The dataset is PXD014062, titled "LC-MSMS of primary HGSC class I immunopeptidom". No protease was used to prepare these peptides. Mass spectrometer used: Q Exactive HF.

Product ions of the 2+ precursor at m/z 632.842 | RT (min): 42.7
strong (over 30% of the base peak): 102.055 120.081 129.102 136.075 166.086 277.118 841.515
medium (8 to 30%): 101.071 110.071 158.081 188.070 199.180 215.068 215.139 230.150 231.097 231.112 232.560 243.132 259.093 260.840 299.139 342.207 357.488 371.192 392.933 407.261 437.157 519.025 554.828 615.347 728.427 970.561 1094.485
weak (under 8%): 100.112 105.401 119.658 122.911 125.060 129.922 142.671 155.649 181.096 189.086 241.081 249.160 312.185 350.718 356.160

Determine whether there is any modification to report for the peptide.
No, nothing to report.

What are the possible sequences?
KTKEQILEEF 99%

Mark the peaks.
{"166.09": "y(1)", "277.12": "y(2)-18", "120.08": "imm F", "841.52": "b(7)", "102.06": "imm E", "970.56": "b(8)", "243.13": "int. LE", "728.43": "b(6)", "259.09": "int. EE", "615.35": "b(5)", "371.19": "int. EQI", "215.14": "int. LE-28", "101.07": "imm Q", "230.15": "b(2)", "231.10": "int. EE-28", "241.08": "int. EE-18"}

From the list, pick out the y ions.
y1.

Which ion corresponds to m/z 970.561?
For m/z 970.561, the assignment is b(8): the first 8 residues (KTKEQILE), charge 1+.

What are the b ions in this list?
b2, b5, b6, b7 and b8.

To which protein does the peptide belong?
Heterogeneous nuclear ribonucleoprotein Q (SYNCRIP, O60506), residues 254 to 263.